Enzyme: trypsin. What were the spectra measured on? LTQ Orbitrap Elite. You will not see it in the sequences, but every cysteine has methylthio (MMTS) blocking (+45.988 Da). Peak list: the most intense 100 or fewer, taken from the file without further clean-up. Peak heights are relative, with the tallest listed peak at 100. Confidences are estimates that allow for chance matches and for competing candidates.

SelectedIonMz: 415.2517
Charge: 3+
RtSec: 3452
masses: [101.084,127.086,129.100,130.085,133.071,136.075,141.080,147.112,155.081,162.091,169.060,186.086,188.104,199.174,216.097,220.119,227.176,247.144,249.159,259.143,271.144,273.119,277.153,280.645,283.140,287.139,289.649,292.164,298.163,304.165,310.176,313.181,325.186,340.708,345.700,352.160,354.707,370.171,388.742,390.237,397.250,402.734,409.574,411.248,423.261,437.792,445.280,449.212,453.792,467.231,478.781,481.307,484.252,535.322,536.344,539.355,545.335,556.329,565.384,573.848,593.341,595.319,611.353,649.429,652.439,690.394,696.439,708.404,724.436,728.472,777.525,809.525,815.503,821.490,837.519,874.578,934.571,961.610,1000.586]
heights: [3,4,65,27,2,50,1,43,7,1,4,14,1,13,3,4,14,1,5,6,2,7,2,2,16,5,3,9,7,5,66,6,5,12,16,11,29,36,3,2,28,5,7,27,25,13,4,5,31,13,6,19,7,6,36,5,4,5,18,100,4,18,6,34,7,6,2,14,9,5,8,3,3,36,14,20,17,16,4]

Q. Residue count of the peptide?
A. Residue count: 11.

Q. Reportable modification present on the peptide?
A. No, none to report.

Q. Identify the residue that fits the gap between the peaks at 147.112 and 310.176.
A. The residue mass of tyrosine (Y) is 163.063, which matches the gap of 163.064.

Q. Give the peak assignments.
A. {"147.112": "y1+", "310.176": "y2+", "423.261": "y3+", "536.344": "y4+", "649.429": "y5+", "777.525": "y6+", "874.578": "y7+", "437.792": "y7++", "961.610": "y8+", "481.307": "y8++", "545.335": "y9++", "573.848": "y10++", "155.081": "b2+", "283.140": "b3+", "370.171": "b4+", "467.231": "b5+", "595.319": "b6+", "298.163": "b6++", "708.404": "b7+", "354.707": "b7++", "821.490": "b8+", "411.248": "b8++", "934.571": "b9+", "130.085": "y1-NH3+", "292.164": "y2-H2O+", "352.160": "b4-H2O+", "449.212": "b5-H2O+", "289.649": "b6-NH3++", "690.394": "b7-H2O+", "345.700": "b7-H2O++", "402.734": "b8-NH3++", "127.086": "a2+", "409.574": "precursor-NH3+++", "186.086": "GQ internal", "188.104": "QS-CO internal", "216.097": "QS internal", "227.176": "LL internal", "249.159": "IY-CO internal", "273.119": "GQS internal", "277.153": "IY internal", "390.237": "LIY internal", "728.472": "PKLLIY internal", "136.075": "immonium Y"}

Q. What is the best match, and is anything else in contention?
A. PGQSPKLLIYK (prob. 0.90)

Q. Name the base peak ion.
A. The m/z 573.848 peak is y10++, meaning the last 10 residues (GQSPKLLIYK), charge 2+.

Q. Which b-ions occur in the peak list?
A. b2, b3, b4, b5, b6, b7, b8 and b9.

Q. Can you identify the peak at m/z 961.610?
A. The ion observed at m/z 961.610 is y8+. It represents the last 8 residues (SPKLLIYK), charge 1+.